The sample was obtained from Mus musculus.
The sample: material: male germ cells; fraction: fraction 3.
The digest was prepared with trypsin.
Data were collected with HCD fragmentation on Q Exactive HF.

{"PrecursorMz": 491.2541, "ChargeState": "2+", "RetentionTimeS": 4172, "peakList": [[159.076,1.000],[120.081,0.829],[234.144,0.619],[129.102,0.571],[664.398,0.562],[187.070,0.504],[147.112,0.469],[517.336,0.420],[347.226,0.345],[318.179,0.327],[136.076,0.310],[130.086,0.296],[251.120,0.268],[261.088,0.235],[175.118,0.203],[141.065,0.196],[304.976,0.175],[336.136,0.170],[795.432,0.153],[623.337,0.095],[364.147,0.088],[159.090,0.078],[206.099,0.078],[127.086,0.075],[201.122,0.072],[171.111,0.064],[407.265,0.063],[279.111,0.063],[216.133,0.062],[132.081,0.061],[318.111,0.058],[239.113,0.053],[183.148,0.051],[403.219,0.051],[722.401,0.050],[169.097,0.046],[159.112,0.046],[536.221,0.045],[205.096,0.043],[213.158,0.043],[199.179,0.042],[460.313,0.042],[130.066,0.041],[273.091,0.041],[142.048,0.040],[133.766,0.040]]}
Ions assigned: y1 = 147.112, y2 = 234.144, y3 = 347.226, y4 = 460.313, y5 = 517.336, y6 = 664.398, y7 = 795.432, b2 = 187.070, b3 = 318.111, y1-18 = 129.102, y1-17 = 130.086, y2-18 = 216.133, a2 = 159.076, internal-GI = 171.111, internal-LS = 201.122, internal-FG = 205.096, internal-FGI = 318.179, internal-MFG = 336.136, imm F = 120.081
Best match: DAMFGILSK
P(correct): 0.99
Runners-up: none
Mods: none
Chemical formula: C44H72N10O13S
Calculated monoisotopic mass: 980.5001 Da
Error: -6.6 ppm
Backbone bonds with an ion: 7 of 8
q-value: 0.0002